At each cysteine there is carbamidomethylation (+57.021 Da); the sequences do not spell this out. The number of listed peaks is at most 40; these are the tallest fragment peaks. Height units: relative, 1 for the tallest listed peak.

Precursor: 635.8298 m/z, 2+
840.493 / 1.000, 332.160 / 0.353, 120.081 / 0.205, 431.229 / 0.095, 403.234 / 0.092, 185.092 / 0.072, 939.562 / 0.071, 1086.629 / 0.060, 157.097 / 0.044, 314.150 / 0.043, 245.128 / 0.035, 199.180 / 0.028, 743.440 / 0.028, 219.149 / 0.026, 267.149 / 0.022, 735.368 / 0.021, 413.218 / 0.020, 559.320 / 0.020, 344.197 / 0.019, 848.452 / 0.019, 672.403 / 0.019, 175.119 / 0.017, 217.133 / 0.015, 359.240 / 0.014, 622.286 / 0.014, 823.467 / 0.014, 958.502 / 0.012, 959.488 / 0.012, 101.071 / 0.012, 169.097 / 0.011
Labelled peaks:
- 622.286: y5+
- 735.368: y6+
- 848.452: y7+
- 958.502: y8-H2O+
- 959.488: y8-NH3+
- 267.149: a2+
- 101.071: immonium Q
- 120.081: immonium F
Putative peptide: FFQLLDSCLK (0.90)
Elemental formula: C59H91N13O16S
Error: +1.8 ppm
Explained intensity: 13%
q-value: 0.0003
Neutral mass: 1269.645 Da

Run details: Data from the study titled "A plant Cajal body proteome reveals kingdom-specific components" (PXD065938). Sample from Nicotiana benthamiana. Formaldehyde-fixed leaves; FANS then FAPS of CoilinA-GFP particles, ultracentrifugation; or TurboID biotin labelling with streptavidin enrichment. SDS-PAGE in-gel digestion, C18 StageTips; nanoLC-MS/MS on Exploris 480 (top20 HCD) or Q Exactive HF (top7). Sample details: material: leaf nuclear fractions and isolated Cajal bodies; extract: fluorescence-activated sorted nuclei and particles, crosslink reversed; method: label-free, Orbitrap Exploris 480, top20 HCD; pooled peak list. Protein digestion was performed with trypsin. The peak lists were processed by MaxQuant, which moves fragments of known charge to their 1+ m/z.